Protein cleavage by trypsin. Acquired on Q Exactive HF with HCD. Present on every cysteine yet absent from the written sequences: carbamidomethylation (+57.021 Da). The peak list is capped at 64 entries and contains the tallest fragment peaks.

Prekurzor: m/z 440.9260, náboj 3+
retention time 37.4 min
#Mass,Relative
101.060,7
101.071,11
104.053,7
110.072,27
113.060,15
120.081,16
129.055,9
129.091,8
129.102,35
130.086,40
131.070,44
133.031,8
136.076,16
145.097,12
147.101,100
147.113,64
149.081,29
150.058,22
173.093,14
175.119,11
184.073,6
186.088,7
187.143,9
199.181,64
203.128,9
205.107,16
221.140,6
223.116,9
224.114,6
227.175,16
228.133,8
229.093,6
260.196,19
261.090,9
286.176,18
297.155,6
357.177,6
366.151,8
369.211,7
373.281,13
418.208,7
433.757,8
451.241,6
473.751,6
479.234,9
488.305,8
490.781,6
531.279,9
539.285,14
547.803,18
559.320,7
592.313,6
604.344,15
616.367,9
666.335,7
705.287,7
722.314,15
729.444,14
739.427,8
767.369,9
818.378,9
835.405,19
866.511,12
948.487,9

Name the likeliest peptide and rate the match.
1. IINNHLQDLLK: almost certain, 99%

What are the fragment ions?
101.071	imm(Q)
110.072	imm(H)
129.102	y1-H2O
130.086	y1-NH3
147.113	y1
187.143	y3^2
199.181	a2
227.175	b2
260.196	y2
357.177	int. LQD
366.151	int. NNH
373.281	y3
433.757	y7^2
479.234	int. INNH
488.305	y4
490.781	y8^2
539.285	y9-NH3^2
547.803	y9^2
592.313	b5
604.344	y10^2
616.367	y5
729.444	y6
866.511	y7
948.487	b8

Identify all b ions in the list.
b2, b5 and b8.

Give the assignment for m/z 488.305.
The peak at m/z 488.305 is y4: the last 4 residues (DLLK), charge 1+.

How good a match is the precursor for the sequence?
Calc. m/z 440.9260, error 0.0 ppm.